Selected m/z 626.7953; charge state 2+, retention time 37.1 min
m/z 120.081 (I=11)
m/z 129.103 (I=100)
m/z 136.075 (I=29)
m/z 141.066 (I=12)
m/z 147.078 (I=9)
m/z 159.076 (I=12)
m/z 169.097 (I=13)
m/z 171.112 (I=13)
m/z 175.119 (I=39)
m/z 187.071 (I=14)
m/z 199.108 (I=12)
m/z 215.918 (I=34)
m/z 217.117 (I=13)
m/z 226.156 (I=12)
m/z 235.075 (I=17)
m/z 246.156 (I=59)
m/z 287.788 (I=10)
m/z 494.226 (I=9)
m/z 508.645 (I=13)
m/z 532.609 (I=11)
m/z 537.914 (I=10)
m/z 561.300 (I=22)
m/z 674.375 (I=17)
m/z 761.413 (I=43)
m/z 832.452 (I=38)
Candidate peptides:
1. GESM[+15.9949]ASLSLDAR (near certain, 99%)
Chemical formula: C49H85N15O21S
Calculated mass: 1251.5765 Da
Error: -0.4 ppm
Intensity explained: 43%
Assigned peaks:
246.16 y2
761.41 y7
175.12 y1
832.45 y8
561.30 y5
235.08 int. SM[+15.9949]
187.07 b2
159.08 a2

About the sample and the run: The sample: material: conidial surface peptides (trypsin shaving); medium: potato dextrose agar. Digested with trypsin. Mass spectrometer: Q Exactive HF.